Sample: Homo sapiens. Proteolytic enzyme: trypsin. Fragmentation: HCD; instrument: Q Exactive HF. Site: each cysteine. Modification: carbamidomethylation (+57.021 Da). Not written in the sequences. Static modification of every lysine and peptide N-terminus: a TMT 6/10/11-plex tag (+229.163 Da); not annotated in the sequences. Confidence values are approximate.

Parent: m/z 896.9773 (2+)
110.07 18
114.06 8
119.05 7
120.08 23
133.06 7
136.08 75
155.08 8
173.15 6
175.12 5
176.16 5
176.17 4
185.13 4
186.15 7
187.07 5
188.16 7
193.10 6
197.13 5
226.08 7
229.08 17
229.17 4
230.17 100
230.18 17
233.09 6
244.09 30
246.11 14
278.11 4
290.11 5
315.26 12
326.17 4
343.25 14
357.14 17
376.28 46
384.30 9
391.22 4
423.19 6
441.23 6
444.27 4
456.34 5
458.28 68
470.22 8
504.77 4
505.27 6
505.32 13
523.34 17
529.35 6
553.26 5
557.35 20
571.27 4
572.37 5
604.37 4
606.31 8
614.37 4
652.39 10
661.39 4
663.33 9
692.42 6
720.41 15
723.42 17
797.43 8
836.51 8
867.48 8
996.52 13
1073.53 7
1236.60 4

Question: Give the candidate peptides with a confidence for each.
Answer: LDVYFEYEEK (confidence 99%)

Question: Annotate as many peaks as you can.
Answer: 120.08 (immonium F); 136.08 (immonium Y); 230.17 (whole tag); 315.26 (a1); 343.25 (b1); 376.28 (y1); 458.28 (b2); 505.32 (y2); 529.35 (a3); 557.35 (b3); 692.42 (a4); 720.41 (b4); 797.43 (y4); 867.48 (b5); 996.52 (b6); 1073.53 (y6); 1236.60 (y7)

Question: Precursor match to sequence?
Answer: We calculate m/z 896.9741, so the error is +3.6 ppm.

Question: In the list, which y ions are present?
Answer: y1, y2, y4, y6 and y7.